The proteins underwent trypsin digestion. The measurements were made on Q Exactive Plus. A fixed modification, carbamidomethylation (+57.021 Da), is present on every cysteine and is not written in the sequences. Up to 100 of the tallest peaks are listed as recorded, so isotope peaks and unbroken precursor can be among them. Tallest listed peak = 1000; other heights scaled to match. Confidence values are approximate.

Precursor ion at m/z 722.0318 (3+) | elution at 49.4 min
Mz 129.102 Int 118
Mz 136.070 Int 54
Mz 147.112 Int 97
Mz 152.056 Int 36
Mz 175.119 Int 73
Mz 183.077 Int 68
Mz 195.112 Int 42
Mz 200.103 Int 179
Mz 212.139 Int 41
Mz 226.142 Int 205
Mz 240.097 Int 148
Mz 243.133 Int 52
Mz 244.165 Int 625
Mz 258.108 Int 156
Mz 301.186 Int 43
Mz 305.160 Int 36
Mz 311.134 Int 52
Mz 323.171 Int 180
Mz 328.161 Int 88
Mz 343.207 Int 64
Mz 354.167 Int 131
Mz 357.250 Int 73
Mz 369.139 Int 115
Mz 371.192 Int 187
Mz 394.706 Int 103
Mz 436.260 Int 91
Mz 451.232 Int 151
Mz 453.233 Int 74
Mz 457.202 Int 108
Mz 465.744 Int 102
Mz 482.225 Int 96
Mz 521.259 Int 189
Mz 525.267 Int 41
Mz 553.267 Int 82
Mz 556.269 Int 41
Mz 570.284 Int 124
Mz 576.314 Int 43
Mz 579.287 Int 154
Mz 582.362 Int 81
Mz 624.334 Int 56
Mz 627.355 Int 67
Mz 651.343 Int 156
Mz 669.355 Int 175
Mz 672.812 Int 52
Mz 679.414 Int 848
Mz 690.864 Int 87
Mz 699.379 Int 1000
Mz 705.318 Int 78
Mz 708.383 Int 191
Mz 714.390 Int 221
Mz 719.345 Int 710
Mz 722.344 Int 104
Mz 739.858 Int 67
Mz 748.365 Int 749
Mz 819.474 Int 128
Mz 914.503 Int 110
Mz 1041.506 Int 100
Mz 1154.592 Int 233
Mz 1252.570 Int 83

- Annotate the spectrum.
  147.112  y1 +K
244.165  y2 +P
357.250  y3 +L
582.362  y5 +PQ
679.414  y6 +P
748.365  y13(2+)
200.103  b2 +AQ
328.161  b3 +Q
457.202  b4 +E
570.284  b5 +L
669.355  b6 +V
129.102  y1-H2O
819.474  y8-H3PO4
699.379  y13-H3PO4(2+)
739.858  y13-NH3(2+)
183.077  b2-NH3
311.134  b3-NH3
553.267  b5-NH3
651.343  b6-H2O
195.112  int PP
240.097  int QE-H2O
243.133  int EL
258.108  int QE
323.171  int PPQ
371.192  int QEL
451.232  int PPQQ
579.287  int PPQQQ

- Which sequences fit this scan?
  AQQELVPPQQQAS(ph)PPQLPK, probability 99%

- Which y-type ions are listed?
  y1, y2, y3, y5, y6 and y13.

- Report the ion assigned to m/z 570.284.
  m/z 570.284 corresponds to b5, i.e. the first 5 residues (AQQEL), charge 1+.